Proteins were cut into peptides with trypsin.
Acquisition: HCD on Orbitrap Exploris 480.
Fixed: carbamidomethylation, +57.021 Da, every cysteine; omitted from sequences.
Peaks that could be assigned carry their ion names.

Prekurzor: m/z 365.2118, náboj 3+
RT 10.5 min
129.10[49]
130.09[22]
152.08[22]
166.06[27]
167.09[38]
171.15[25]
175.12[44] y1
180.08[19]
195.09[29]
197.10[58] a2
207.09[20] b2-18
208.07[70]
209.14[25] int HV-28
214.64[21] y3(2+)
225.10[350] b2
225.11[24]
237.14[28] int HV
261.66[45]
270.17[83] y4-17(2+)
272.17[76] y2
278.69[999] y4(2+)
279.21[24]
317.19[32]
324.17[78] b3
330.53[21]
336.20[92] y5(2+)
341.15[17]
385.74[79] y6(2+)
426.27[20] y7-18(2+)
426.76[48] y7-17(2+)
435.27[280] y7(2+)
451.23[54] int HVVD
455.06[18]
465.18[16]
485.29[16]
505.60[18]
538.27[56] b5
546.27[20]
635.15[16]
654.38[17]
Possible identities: {"SHVVDKRPR": "99%"}
Mods: none; Molecular formula: C46H80N18O13; Explained intensity: 80%; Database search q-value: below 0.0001